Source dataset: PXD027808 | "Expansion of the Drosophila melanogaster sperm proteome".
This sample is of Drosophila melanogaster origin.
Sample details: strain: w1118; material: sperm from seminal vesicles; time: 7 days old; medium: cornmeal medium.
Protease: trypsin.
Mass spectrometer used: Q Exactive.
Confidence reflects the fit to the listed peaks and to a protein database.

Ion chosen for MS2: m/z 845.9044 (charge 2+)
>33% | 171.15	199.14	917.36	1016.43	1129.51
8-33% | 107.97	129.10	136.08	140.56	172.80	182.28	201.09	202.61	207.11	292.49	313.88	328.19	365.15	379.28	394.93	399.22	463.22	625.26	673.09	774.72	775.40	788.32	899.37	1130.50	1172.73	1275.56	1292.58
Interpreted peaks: y1-H2O at 129.10, imm(Y) at 136.08, a2 at 171.15, b2 at 199.14, EA internal at 201.09, b3 at 328.19, b4 at 399.22, VEAY internal at 463.22, y5 at 625.26, y6 at 788.32, y7-H2O at 899.37, y7 at 917.36, y8 at 1016.43, y9 at 1129.51, y10-NH3 at 1275.56, y10 at 1292.58
Candidate: VVEAYLVEYNNM(diox)SK, 85%
Modifications: dioxidation on M12 | Monoisotopic mass: 1689.7920 Da | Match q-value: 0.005 | Protein: Dynein axonemal heavy chain 7 (Dhc36C, A0A6H2EJG3) | Protein positions: 2283-2296 | Species: Drosophila melanogaster | Neutral mass: 1689.794 Da | Order taken from the database: N10-K14